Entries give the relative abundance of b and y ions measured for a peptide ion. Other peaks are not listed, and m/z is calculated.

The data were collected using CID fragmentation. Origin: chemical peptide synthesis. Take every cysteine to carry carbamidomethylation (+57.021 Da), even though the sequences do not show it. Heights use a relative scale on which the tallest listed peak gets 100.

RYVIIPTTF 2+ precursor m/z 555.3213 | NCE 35
• 166.086 6.0 [y1]
• 267.134 7.0 [y2]
• 419.240 2.0 [b3]
• 465.234 100.0 [y4]
• 472.782 26.0 [b8^2]
• 532.324 16.0 [b4]
• 578.318 7.0 [y5]
• 645.408 98.0 [b5]
• 691.403 1.0 [y6]
• 843.509 11.0 [b7]
• 944.556 13.0 [b8]

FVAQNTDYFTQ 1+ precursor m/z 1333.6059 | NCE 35
• 558.256 4.4 [y4]
• 560.283 5.5 [b5]
• 661.330 7.7 [b6]
• 673.283 2.2 [y5]
• 774.330 7.7 [y6]
• 776.357 31.9 [b7]
• 888.373 20.9 [y7]
• 939.421 69.2 [b8]
• 1016.432 24.2 [y8]
• 1086.489 100.0 [b9]
• 1087.469 53.9 [y9]
• 1186.537 3.3 [y10]
• 1187.537 85.7 [b10]

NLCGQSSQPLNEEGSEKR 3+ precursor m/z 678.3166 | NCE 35
• 228.134 4.0 [b2]
• 303.214 2.0 [y2]
• 388.165 6.0 [b3]
• 445.186 1.0 [b4]
• 474.723 2.0 [y8^2]
• 573.245 2.0 [b5]
• 576.310 1.0 [y5]
• 579.791 9.0 [y10^2]
• 643.820 5.0 [y11^2]
• 660.277 15.0 [b6]
• 687.336 3.0 [y12^2]
• 730.852 17.0 [y13^2]
• 794.882 4.0 [y14^2]
• 823.392 46.0 [y15^2]
• 875.368 2.0 [b8]
• 903.408 100.0 [y16^2]

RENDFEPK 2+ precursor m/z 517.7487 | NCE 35
• 244.166 59.0 [y2]
• 286.151 2.0 [b2]
• 400.194 3.0 [b3]
• 439.698 2.0 [y7^2]
• 444.696 4.0 [b7^2]
• 662.289 8.0 [b5]
• 791.332 100.0 [b6]

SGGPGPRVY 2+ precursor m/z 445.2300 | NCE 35
• 145.061 2.0 [b2]
• 182.081 11.0 [y1]
• 202.082 4.0 [b3]
• 281.150 5.0 [y2]
• 296.166 2.0 [y5^2]
• 299.135 2.0 [b4]
• 344.692 100.0 [y6^2]
• 354.693 10.0 [b8^2]
• 356.156 8.0 [b5]
• 373.203 79.0 [y7^2]
• 401.714 3.0 [y8^2]
• 534.303 20.0 [y4]
• 591.325 9.0 [y5]
• 609.310 6.0 [b7]
• 688.378 10.0 [y6]
• 708.379 23.0 [b8]
• 745.399 6.0 [y7]

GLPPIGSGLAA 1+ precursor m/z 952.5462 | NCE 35
• 622.356 3.0 [b7]
• 679.377 2.0 [b8]
• 685.388 1.0 [y8]
• 782.441 100.0 [y9]
• 792.461 23.0 [b9]
• 863.499 30.0 [b10]
• 895.525 1.0 [y10]